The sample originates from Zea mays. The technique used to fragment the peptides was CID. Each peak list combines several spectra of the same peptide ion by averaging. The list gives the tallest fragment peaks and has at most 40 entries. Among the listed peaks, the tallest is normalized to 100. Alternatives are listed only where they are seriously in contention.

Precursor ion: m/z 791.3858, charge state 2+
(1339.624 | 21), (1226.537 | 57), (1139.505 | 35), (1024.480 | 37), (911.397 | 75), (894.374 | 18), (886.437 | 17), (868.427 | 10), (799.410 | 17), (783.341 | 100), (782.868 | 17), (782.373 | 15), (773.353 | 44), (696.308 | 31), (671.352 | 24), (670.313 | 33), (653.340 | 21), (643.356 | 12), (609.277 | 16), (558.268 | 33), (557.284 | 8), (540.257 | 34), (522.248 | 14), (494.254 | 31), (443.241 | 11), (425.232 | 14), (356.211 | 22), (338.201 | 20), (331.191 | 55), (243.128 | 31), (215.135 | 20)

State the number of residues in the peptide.
The peptide has 14 residues.

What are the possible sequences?
  ELLSDLQSSDYPSK (0.99)

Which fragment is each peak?
a2: 215.135
b2: 243.128
y3: 331.191
b3-H2O: 338.201
b3: 356.211
b4-H2O: 425.232
b4: 443.241
y4: 494.254
b5-H2O: 540.257
b5: 558.268
y5: 609.277
a6: 643.356
b6-H2O: 653.340
y12++: 670.313
b6: 671.352
y6: 696.308
parent-H2O++: 782.373
parent-NH3++: 782.868
y7: 783.341
b7: 799.410
b8-H2O: 868.427
b8: 886.437
y8-NH3: 894.374
y8: 911.397
y9: 1024.480
y10: 1139.505
y11: 1226.537
y12: 1339.624

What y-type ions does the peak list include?
y3, y4, y5, y6, y7, y8, y9, y10, y11 and y12.

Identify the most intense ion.
What appears at m/z 783.341 is y7, namely the last 7 residues (SSDYPSK), charge 1+.